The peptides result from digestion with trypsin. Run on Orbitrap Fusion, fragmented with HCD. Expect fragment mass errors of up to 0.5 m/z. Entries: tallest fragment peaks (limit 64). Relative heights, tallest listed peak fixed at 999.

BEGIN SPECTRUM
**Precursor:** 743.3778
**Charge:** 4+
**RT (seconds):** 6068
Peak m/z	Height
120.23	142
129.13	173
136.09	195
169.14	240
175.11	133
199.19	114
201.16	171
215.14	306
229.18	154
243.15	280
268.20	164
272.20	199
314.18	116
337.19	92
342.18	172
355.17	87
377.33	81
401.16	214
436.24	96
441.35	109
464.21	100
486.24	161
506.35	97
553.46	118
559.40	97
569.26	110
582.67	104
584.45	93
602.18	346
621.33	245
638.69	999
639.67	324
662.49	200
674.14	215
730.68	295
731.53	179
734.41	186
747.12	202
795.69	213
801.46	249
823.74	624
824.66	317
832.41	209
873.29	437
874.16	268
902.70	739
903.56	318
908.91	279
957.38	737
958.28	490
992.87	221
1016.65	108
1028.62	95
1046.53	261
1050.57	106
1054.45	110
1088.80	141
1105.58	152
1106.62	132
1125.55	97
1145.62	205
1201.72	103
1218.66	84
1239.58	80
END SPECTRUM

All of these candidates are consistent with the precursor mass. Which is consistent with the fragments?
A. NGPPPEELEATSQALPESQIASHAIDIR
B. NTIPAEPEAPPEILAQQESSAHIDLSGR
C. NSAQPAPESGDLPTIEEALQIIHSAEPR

C, sequence NSAQPAPESGDLPTIEEALQIIHSAEPR. Number of matched b and y ions: 3 for A, 1 for B and 20 for C.

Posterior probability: 99%
Interpreted peaks: y1 = 175.11, y2 = 272.20, y5 = 559.40, y9 = 1050.57, y13^2+ = 747.12, y16^2+ = 902.70, y16^3+ = 602.18, y18^2+ = 1016.65, y20^2+ = 1088.80, y22^2+ = 1201.72, b6 = 569.26, b11 = 1054.45, y10-H2O = 1145.62, y3^2+ or b4^2+ = 201.16, y3 or b4 = 401.16